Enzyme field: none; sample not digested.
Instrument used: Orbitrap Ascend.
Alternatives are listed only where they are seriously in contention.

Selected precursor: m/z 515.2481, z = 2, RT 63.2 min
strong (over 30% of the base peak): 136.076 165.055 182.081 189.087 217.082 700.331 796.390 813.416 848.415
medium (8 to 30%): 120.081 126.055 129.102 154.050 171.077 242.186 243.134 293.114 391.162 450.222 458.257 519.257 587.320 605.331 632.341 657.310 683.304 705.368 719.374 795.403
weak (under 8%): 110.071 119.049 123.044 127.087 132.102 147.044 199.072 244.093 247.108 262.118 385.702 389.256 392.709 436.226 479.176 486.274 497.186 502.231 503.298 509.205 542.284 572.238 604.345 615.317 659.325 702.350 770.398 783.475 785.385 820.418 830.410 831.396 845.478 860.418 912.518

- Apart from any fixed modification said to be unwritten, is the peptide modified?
  No, none.

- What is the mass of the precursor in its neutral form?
  By the relation M = (m/z − 1.00728) × 2, M is 1028.482 Da.

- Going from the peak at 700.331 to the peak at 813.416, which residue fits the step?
  Peak-to-peak difference 113.085; matches leucine or isoleucine (L/I), residue mass 113.084.

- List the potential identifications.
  {"SELKFNEY": 0.99}

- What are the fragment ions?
  y1 at 182.08; y4 at 572.24; y5 at 700.33; y6 at 813.42; b2 at 217.08; b4 at 458.26; b5 at 605.33; b6 at 719.37; b7 at 848.42; y2-H2O at 293.11; y5-NH3 at 683.30; y6-H2O at 795.40; y6-NH3 at 796.39; b2-H2O at 199.07; b5-H2O at 587.32; b6-NH3 at 702.35; b7-H2O at 830.41; b7-NH3 at 831.40; a2 at 189.09; a7 at 820.42; internal LK at 242.19; internal EL at 243.13; internal NE at 244.09; internal FN at 262.12; internal LKF at 389.26; internal FNE at 391.16; internal LKFN at 503.30; internal KFNE at 519.26; Imm-F at 120.08; Imm-Y at 136.08